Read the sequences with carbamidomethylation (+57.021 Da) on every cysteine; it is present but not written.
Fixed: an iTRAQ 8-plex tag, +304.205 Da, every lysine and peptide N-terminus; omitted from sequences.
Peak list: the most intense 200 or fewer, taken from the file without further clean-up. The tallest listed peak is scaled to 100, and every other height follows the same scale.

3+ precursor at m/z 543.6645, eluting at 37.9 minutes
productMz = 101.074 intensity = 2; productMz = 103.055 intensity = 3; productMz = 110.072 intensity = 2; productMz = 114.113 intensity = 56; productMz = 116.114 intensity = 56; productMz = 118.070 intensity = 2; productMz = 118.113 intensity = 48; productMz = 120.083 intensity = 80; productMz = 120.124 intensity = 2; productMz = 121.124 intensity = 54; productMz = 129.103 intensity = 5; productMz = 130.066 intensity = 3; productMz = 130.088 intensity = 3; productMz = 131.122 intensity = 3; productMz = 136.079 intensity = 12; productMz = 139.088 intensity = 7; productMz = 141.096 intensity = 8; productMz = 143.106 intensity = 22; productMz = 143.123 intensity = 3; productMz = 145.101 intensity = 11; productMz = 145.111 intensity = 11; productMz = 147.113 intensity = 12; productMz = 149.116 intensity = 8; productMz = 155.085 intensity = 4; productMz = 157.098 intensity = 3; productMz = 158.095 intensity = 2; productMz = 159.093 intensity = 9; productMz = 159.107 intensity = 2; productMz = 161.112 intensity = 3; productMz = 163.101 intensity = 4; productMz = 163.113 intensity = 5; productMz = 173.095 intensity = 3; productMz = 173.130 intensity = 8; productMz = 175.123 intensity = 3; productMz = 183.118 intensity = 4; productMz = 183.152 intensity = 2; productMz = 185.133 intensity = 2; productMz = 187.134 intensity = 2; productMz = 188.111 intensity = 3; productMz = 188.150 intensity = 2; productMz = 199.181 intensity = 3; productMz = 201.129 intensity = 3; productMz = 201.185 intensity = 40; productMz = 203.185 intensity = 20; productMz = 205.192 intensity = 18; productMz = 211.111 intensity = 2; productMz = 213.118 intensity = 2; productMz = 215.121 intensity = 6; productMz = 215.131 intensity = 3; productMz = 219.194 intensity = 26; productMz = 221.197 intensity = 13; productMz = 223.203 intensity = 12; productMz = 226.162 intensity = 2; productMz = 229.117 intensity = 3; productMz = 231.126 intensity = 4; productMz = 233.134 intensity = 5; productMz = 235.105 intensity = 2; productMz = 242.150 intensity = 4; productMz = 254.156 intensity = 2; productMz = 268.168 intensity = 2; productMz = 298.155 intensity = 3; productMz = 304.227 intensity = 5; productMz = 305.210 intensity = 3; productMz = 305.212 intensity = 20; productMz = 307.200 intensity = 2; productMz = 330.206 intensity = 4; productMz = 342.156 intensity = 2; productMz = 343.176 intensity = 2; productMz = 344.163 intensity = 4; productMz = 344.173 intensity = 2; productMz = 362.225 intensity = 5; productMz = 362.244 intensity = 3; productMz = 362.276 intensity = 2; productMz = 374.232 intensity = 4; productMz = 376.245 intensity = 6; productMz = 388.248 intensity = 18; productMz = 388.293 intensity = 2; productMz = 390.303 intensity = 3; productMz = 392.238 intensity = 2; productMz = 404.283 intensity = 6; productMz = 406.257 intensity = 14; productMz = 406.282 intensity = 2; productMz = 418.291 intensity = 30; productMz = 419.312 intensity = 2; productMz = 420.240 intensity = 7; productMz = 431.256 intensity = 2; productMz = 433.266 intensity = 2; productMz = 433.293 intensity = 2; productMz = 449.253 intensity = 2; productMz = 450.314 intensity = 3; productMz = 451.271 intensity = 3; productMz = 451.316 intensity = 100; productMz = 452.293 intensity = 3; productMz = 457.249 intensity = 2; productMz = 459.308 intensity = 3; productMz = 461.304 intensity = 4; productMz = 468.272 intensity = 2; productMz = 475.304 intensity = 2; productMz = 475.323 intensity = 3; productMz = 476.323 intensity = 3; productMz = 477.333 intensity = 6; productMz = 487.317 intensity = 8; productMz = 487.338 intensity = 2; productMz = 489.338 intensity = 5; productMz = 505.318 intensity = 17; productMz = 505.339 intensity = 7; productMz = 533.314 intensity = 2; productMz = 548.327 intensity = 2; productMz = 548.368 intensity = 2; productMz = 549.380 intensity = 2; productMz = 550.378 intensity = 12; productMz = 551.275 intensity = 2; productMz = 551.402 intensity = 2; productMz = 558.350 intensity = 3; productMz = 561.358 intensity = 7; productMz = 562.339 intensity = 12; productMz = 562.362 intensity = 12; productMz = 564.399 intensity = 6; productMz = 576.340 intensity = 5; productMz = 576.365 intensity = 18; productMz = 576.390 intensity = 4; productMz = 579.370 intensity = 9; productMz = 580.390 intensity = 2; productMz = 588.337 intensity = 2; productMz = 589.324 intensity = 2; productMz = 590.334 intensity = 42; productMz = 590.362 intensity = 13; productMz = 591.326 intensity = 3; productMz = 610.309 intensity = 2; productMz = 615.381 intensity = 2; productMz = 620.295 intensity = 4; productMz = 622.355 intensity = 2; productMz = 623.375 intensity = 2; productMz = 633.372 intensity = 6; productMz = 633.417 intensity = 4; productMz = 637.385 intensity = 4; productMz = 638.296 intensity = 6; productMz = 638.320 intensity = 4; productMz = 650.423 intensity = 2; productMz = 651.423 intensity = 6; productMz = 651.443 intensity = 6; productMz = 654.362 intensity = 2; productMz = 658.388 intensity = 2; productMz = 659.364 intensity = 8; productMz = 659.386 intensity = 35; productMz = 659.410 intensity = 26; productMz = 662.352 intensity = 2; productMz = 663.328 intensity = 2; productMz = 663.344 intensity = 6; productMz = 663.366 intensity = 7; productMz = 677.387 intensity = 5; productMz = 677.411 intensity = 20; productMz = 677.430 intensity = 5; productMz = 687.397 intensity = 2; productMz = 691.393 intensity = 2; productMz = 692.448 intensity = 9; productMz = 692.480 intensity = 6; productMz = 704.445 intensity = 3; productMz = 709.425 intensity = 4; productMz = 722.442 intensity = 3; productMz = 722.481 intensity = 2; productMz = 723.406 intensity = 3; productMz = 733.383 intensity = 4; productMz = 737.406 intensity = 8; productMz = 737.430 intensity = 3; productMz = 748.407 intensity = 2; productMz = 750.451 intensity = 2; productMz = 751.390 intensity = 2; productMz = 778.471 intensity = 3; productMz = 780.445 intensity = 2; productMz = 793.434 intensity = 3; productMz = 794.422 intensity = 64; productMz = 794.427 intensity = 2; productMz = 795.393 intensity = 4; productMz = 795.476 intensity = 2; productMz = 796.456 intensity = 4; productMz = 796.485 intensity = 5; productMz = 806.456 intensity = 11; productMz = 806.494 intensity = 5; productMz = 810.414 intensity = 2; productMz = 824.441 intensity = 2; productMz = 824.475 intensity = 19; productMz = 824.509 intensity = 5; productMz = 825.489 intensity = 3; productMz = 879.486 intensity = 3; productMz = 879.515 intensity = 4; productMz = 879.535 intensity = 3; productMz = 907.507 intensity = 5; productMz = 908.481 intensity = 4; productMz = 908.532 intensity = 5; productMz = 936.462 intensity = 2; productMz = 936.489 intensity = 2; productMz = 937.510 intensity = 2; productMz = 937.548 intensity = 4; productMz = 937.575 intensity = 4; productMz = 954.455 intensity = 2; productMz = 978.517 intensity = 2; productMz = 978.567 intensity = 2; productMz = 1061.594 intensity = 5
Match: IGDFGLATVK (99%)
Mods: only the fixed ones; Calculated mass: 1627.9759 Da; Intensity explained: 30%; Cleavages seen: 9 of 9; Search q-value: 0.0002; Neutral mass: 1627.972 Da; Order taken from the database: none
Fragment matches:
451.316 → y1+
794.422 → b5+
114.113 → tag reporter
116.114 → tag reporter
118.113 → tag reporter
590.334 → b3+
418.291 → b1+
550.378 → y2+
562.339 → a3+
737.406 → b4+
651.423 → y3+
907.507 → b6+
1061.594 → b8-H2O+
633.417 → y3-H2O+
879.515 → a6+
305.210 → whole tag
390.303 → a1+
704.445 → y4-H2O+
226.162 → y1++
475.304 → b2+

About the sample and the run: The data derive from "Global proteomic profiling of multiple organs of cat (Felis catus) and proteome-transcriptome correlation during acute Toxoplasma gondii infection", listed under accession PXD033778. The sample was prepared from Felis catus. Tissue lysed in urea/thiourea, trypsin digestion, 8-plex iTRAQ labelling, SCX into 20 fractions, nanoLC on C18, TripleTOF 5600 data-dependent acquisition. Enzymatic digestion was performed using trypsin. The data come from TripleTOF 5600.